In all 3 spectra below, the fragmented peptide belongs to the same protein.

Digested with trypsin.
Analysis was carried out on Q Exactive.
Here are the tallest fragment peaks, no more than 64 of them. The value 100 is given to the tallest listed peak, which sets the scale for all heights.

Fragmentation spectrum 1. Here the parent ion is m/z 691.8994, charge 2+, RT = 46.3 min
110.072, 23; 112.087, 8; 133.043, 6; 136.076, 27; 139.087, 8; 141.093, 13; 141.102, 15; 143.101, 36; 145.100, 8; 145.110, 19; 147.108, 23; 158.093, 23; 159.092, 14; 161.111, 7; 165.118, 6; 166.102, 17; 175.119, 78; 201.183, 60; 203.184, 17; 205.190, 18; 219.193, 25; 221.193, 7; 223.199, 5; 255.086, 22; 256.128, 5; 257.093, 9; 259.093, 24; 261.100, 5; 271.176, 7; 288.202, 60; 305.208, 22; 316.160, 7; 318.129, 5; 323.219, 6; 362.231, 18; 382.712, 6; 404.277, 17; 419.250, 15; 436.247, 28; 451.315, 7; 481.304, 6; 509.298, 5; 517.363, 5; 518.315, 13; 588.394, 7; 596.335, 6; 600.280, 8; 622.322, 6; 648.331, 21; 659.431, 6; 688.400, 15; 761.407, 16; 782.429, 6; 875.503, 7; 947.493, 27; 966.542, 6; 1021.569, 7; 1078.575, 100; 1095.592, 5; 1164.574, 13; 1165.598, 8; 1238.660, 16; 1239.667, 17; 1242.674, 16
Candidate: (+304.21)-GFSVSLAELR, 99%
Peak identities:
* 112.087 = immonium R-NH3
* 158.093 = y(1)-NH3+
* 175.119 = y(1)+
* 271.176 = y(2)-NH3+
* 288.202 = y(2)+
* 362.231 = b(1)+
* 481.304 = a(2)+
* 509.298 = b(2)+
* 596.335 = b(3)+
* 688.400 = y(6)+
* 782.429 = b(5)+
* 966.542 = b(7)+
* 1021.569 = y(9)+
* 1095.592 = b(8)+

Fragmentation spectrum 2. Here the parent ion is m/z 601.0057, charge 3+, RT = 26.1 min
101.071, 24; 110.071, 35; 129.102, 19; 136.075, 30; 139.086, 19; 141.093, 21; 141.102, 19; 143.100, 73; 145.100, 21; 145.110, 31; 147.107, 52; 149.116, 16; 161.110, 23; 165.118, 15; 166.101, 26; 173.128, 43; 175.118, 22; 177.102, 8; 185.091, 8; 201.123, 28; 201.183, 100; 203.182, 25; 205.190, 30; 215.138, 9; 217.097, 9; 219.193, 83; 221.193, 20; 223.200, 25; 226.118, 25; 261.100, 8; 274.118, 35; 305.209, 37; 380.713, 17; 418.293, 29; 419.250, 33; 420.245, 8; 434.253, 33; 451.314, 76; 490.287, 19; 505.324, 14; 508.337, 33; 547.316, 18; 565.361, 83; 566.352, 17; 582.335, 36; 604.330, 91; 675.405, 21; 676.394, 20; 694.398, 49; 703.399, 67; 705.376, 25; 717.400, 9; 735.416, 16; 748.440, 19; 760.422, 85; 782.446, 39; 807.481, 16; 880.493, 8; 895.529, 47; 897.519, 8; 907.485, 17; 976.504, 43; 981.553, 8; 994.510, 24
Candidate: (+304.21)-NAGGVGFSLEGGK(+304.21), 99%
Peak identities:
* 305.209 = cleaved tag
* 419.250 = b(1)+
* 451.314 = y(1)+
* 490.287 = b(2)+
* 508.337 = y(2)+
* 547.316 = b(3)+
* 565.361 = y(3)+
* 604.330 = b(4)+
* 675.405 = a(5)+
* 676.394 = y(4)-H2O+
* 694.398 = y(4)+
* 703.399 = b(5)+
* 760.422 = b(6)+
* 807.481 = y(5)+
* 907.485 = b(7)+
* 976.504 = b(8)-H2O+
* 994.510 = b(8)+

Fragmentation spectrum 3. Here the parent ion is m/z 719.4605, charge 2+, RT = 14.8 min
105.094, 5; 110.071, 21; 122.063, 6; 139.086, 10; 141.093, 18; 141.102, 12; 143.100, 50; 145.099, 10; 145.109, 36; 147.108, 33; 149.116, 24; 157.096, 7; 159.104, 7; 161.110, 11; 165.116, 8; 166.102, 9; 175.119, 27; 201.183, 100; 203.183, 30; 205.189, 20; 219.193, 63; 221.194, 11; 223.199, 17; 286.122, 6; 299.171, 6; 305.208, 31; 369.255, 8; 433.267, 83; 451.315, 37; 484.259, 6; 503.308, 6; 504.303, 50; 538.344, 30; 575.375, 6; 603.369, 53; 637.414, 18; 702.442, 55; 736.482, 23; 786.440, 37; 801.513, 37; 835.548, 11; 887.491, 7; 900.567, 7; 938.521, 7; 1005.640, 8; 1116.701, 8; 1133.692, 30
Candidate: (+304.21)-QAVVVVSK(+304.21), 90%
Peak identities:
* 305.208 = cleaved tag
* 433.267 = b(1)+
* 451.315 = y(1)+
* 504.303 = b(2)+
* 538.344 = y(2)+
* 575.375 = a(3)+
* 603.369 = b(3)+
* 637.414 = y(3)+
* 702.442 = b(4)+
* 736.482 = y(4)+
* 801.513 = b(5)+
* 835.548 = y(5)+
* 900.567 = b(6)+
* 1005.640 = y(7)+

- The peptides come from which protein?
  Pro-interleukin-16 (A0A977R5J4).

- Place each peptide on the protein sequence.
  GFSVSLAELR (629-638), QAVVVVSK (779-786), NAGGVGFSLEGGK (826-838).

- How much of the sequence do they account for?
  Residue count: 31 covered of 907 total (3%).